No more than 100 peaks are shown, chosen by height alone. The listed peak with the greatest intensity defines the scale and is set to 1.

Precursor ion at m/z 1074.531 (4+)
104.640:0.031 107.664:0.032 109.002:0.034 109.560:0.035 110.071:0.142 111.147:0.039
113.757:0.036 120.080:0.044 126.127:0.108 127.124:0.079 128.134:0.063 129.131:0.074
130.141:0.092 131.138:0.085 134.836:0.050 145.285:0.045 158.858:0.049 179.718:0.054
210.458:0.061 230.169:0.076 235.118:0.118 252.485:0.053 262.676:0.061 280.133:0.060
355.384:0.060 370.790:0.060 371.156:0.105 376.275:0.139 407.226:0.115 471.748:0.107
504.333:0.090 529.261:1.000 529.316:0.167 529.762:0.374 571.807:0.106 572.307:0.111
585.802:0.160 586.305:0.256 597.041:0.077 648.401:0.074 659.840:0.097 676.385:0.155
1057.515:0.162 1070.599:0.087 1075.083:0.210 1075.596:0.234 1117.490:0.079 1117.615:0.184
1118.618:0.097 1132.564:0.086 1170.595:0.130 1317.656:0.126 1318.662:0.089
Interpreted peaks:
* 376.275 = y1
* 504.333 = y2
* 1117.615 = y8
* 1132.564 = y18²⁺
* 529.316 = b3
* 676.385 = b4
* 407.226 = b5²⁺
* 471.748 = b6²⁺
* 1057.515 = b7
* 529.261 = b7²⁺
* 1170.595 = b8
* 585.802 = b8²⁺
* 1317.656 = b9
* 235.118 = int(PH)
* 371.156 = int(PASD)
* 110.071 = Imm-H
* 120.080 = Imm-F
* 230.169 = whole tag
* 126.127 = reporter
* 127.124 = reporter
* 128.134 = reporter
* 129.131 = reporter
* 130.141 = reporter
* 131.138 = reporter
* 529.762 = b7²⁺ M+1
* 1118.618 = y8 M+1
* 1318.662 = b9 M+1
Best candidate: (tmt)-AVEFHEDLFPDTAGC(cam)IPASDPHAWWVGSNQQVQK(tmt), fairly high, 90%
Formula: C188[13C]8H286N48[15N]2O57S | Calculated monoisotopic mass: 4294.0948 Da | Explained intensity: 67% | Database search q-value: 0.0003 | Protein: Coronin (LOC101093982, A0ABI7WHQ9) | Protein positions: 349-382 | Order not shown by the fragments: A1-E3, P10-I16, P17-V26, G27-V32

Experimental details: The biological material was derived from Felis catus. Experimental condition: material: kidney cortex. Proteolytic enzyme: trypsin. Measured on Orbitrap Fusion Lumos.